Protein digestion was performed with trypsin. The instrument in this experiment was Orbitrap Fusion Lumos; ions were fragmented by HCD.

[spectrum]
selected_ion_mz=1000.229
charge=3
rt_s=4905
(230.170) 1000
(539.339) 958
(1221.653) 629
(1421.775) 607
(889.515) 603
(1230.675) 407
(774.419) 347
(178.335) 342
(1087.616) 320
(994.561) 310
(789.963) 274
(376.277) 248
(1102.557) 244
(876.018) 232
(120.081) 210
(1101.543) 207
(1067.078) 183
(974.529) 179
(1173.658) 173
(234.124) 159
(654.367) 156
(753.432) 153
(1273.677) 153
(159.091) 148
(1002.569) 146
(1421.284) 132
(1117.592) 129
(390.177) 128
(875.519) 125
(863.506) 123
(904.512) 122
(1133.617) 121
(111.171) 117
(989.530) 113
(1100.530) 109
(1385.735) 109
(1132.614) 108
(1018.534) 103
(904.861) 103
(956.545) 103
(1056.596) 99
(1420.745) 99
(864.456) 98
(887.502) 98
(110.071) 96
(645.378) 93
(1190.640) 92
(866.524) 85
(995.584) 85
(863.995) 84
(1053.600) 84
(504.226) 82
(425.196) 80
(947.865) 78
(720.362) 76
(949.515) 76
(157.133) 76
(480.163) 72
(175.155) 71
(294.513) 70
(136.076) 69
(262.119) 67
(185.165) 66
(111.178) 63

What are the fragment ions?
{"y1 +K(+229.16)": 376.277, "y2 +Y": 539.339, "y3 +D": 654.367, "y4 +V": 753.432, "y5 +L": 866.524, "y8 +PEE": 1221.653, "y9++ +K(+229.16)": 789.963, "y10++ +F": 863.506, "y11++ +W": 956.545, "y13++ +SL": 1056.596, "b4": 645.378, "b5 +E": 774.419, "b6 +I": 887.502, "b7 +S": 974.529, "b8 +L": 1087.616, "b9 +W": 1273.677, "b10 +F": 1420.745, "b11++ +K(+229.16)": 889.515, "b13++ +PE": 1002.569, "b14++ +E": 1067.078, "b17++ +LVD": 1230.675, "precursor-NH3+++": 994.561, "imm. F": 120.081, "imm. Y": 136.076, "imm. W": 159.091, "whole tag": 230.170}

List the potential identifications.
- SAEK(+229.16)EISLWFK(+229.16)PEELVDYK(+229.16) (99%)

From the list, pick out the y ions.
y1, y2, y3, y4, y5, y8, y9, y10, y11 and y13.

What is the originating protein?
Nucleoside diphosphate kinase B (NME2, P22392), residues 125 to 143.

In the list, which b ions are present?
b4, b5, b6, b7, b8, b9, b10, b11, b13, b14 and b17.